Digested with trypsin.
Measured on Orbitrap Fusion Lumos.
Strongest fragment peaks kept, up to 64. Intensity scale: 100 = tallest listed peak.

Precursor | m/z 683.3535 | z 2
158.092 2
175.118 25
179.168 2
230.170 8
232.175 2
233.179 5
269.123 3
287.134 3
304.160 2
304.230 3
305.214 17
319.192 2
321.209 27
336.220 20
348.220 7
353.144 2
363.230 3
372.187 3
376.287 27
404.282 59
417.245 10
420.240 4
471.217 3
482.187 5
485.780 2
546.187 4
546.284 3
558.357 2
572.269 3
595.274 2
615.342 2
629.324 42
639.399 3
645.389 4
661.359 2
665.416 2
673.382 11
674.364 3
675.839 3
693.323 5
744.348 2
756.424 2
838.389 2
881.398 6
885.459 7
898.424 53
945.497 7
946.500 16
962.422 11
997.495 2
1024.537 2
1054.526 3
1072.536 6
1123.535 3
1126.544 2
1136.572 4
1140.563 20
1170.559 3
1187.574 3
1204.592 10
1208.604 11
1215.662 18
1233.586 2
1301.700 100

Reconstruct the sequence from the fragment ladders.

Precursor m/z = 683.3535, charge = 2+, neutral mass = 1364.692 Da.

The y series goes from the C-terminus, and its starting value is water plus a proton (19.018):
y1 175.118: +156.100 = R
y2 304.160: +129.042 = E
y3 417.245: +113.085 = L/I
y4 546.284: +129.039 = E
y5 693.323: +147.039 = M(+15.99)
y? 962.422: +269.099 = a gap (residues unknown)
Beyond the last y ion, up to the whole peptide (MH+): 403.28 = V with the terminal +304.21

Beginning at a proton (1.007), read the b ions from the N-terminus:
b1 404.282: +403.275 = V with the terminal +304.21
b3 558.357: +154.075 = perhaps G + P (order unknown)
b4 673.382: +115.025 = D

Partial sequence: (tmtpro)-V[154.075 Da]DM(ox)ELER. Mass does not tell L from I, so L stands for either.

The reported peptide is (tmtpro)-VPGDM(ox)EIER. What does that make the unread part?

154.075 = PG (calculated 154.074)
The whole peptide comes to 1364.693 Da, against 1364.692 measured.

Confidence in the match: 0.99
Assigned peaks:
y1-NH3: 158.09
y1: 175.12
y2-NH3: 287.13
y2: 304.16
tag ion: 305.21
a1: 376.29
b1: 404.28
y3: 417.25
PGDM(ox)E internal: 546.19
y4: 546.28
b3: 558.36
y5-CH4SO: 629.32
a4: 645.39
b4: 673.38
y5: 693.32
y6-CH4SO: 744.35
b5-CH4SO: 756.42
b6-CH4SO: 885.46
y8-CH4SO: 898.42
y8: 962.42